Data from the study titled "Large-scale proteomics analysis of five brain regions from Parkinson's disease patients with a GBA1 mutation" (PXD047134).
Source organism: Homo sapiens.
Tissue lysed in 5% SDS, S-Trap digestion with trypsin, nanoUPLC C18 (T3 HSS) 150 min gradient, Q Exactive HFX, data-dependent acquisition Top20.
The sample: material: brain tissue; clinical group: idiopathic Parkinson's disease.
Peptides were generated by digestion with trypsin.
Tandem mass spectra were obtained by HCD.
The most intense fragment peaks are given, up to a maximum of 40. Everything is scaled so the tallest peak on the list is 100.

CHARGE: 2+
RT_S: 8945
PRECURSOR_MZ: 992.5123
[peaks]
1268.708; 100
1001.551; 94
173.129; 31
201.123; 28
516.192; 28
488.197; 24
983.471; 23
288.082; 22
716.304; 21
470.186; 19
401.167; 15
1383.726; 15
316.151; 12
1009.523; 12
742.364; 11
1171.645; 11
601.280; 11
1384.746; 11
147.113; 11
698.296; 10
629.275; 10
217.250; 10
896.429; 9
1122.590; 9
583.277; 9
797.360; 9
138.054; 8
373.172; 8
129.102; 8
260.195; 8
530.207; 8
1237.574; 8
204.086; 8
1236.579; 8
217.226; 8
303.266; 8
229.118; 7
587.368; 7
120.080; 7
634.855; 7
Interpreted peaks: y1 +K 147.113, y2 +L 260.195, y5 +DVI 587.368, y9 1001.551, y11 +GL 1171.645, y12 +P 1268.708, y12++ 634.855, y13 +D 1383.726, b2 +SL 201.123, b3 +D 316.151, b4 +G 373.172, b5 +D 488.197, b6 +L 601.280, b7 +D 716.304, b10 +PGL 983.471, y1-H2O 129.102, b5-H2O 470.186, b6-H2O 583.277, b7-H2O 698.296, a2 173.129, internal-LD 229.118, internal-DGD 288.082, internal-LDGD 401.167, internal-PSTED 530.207, internal-PSTEDV 629.275
Sequences that fit: {"SLDGDLDPGLPSTEDVILK": "99%"}
PTMs: none
Error: +2.6 ppm
Explained intensity: 77%
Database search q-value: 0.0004
Source protein: ARF GTPase-activating protein GIT1 (GIT1, Q9Y2X7)
Organism: Homo sapiens
Precursor neutral mass: 1983.010 Da